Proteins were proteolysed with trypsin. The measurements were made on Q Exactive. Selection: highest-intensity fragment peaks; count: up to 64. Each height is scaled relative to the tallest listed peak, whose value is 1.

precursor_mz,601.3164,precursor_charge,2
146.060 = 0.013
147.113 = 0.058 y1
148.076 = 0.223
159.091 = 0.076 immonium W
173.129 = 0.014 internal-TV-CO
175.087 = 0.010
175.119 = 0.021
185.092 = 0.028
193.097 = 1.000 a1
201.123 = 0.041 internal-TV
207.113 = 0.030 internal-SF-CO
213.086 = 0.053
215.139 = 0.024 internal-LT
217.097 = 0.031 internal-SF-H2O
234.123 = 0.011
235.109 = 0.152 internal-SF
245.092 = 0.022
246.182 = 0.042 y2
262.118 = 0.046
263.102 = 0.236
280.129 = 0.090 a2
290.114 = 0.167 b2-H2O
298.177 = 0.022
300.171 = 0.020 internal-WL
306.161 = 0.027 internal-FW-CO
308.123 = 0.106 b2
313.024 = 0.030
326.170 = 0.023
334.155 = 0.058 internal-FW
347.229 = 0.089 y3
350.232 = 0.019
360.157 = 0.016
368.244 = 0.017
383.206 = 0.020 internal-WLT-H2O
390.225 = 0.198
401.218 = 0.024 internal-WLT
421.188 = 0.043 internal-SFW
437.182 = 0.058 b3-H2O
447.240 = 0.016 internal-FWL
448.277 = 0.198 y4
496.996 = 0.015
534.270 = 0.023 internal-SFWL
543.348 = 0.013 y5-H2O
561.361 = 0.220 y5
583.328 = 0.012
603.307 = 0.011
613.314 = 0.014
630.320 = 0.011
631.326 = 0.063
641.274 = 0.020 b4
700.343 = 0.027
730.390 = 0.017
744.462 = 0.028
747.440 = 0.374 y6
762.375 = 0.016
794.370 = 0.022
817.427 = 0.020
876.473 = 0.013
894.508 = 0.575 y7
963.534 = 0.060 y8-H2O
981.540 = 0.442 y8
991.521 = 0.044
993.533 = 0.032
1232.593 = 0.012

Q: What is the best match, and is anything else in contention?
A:
- (cam)-YSFWLTTVK, probability 0.85
- something else, probability 0.15

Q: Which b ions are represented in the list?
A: b2 and b4.